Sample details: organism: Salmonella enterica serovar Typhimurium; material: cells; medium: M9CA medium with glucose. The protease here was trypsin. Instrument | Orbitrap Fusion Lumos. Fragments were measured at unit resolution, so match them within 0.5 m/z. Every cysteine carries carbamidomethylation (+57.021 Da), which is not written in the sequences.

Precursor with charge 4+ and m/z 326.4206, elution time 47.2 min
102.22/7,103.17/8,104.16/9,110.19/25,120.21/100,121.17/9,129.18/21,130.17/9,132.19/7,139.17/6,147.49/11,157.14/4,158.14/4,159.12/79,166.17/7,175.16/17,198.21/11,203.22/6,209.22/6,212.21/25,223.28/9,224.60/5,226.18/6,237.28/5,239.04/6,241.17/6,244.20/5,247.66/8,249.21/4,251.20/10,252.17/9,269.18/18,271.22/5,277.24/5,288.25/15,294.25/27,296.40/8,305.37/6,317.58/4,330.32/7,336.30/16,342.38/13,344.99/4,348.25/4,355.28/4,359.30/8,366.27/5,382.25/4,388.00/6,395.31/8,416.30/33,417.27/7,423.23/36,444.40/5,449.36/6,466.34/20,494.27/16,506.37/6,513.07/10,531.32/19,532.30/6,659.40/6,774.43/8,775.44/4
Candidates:
* FMHLDKDGAIR (0.99)
Mods: none
Chemical formula: C57H91N17O16S
Mass error: -1.3 ppm
Share of listed intensity explained: 39%
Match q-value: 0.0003
Peaks accounted for: 104.16 is immonium M; 110.19 is immonium H; 120.21 is immonium F; 157.14 is y1-H2O; 175.16 is y1; 251.20 is a2; 271.22 is y2-NH3; 288.25 is y2; 330.32 is y6^2+; 342.38 is y9^3+ or y3-NH3; 359.30 is y3; 416.30 is y4; 417.27 is y4 M+1; 513.07 is y9^2+; 531.32 is y5; 532.30 is y5 M+1; 659.40 is y6; 774.43 is y7; 775.44 is y7 M+1